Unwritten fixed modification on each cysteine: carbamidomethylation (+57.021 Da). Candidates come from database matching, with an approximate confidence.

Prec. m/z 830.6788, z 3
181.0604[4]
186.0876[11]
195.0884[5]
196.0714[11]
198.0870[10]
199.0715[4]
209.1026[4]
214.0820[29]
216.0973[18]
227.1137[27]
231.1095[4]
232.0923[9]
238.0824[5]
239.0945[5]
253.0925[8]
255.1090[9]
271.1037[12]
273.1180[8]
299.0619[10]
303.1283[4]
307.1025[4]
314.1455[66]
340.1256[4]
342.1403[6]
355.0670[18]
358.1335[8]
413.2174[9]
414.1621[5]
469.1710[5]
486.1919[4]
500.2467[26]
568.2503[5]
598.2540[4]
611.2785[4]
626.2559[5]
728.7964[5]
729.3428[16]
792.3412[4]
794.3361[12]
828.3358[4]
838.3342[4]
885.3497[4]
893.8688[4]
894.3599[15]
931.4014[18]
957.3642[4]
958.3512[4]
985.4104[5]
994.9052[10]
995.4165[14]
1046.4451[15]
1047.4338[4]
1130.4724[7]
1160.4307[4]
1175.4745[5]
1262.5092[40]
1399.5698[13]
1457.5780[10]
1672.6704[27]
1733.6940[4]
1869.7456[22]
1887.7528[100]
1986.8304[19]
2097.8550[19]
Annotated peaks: y2 +AH (227.1137), y3 +S (314.1455), y4 +V (413.2174), y5 +S (500.2467), y7 +TQ (729.3428), y9 +SD (931.4014), y10 +D (1046.4451), y11 +E (1175.4745), y12 +S (1262.5092), y13 +H (1399.5698), y14^2 +G (728.7964), y16 +SE (1672.6704), y17^2 +N (893.8688), y18 +T (1887.7528), y19 +V (1986.8304), b3 +GSS (232.0923), y2-18 (209.1026), y6-17 (611.2785), y16-17^2 (828.3358), y17-17^2 (885.3497), y18-18 (1869.7456), y19-17^2 (985.4104), y20-17 (2097.8550), b3-18 (214.0820), b4-18 (271.1037), b5-18 (358.1335), b6-18 (486.1919), int(GH) (195.0884), int(SQ-18) (198.0870), int(SQ) (216.0973), int(GSQ-18) (255.1090), int(GSQ) (273.1180), int(TNS) (303.1283)
First choice: GSSGSQVTNSEGHSEDSDTQSVSAH 0.99
Chemical formula: C95H148N32O47; Calculated monoisotopic mass: 2489.0175 Da; Share of listed intensity explained: 73%; Bond coverage: 16 of 24; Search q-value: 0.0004; From protein: Filaggrin (FLG, P20930); Location: 1389-1413; Protein's organism: Homo sapiens

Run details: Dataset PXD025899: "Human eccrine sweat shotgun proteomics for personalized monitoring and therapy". Sample organism: Homo sapiens. The sample was digested using trypsin. Acquisition was done on Q Exactive Plus. Charge deconvolution was applied to those fragments whose charge was readable.